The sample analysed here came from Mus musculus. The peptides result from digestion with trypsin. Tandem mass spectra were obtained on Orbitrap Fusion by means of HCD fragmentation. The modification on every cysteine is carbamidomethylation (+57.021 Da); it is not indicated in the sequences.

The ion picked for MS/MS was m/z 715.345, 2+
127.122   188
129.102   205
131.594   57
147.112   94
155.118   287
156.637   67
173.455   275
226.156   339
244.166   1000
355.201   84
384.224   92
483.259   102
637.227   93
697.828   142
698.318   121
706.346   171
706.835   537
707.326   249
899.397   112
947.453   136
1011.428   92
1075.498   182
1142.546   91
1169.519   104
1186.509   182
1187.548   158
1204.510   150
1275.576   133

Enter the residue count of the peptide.
It contains 14 residues.

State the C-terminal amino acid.
Lysine (K).

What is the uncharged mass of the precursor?
A neutral mass of 1428.675 Da follows from (m/z − 1.00728) × 2.

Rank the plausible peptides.
#1 [Delta:H(2)C(2)]-KAEGAGTEEEGTPK [90%]

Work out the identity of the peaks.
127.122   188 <a1>
129.102   205 <y1-18>
131.594   57 <?>
147.112   94 <y1>
155.118   287 <b1>
156.637   67 <?>
173.455   275 <?>
226.156   339 <b2>
244.166   1000 <y2>
355.201   84 <b3>
384.224   92 <y4-18>
483.259   102 <b5>
637.227   93 <?>
697.828   142 <?>
698.318   121 <?>
706.346   171 <parent-18^2>
706.835   537 <parent-17^2>
707.326   249 <?>
899.397   112 <b9>
947.453   136 <?>
1011.428   92 <b10-17>
1075.498   182 <y11>
1142.546   91 <?>
1169.519   104 <?>
1186.509   182 <b12>
1187.548   158 <?>
1204.510   150 <y12>
1275.576   133 <y13>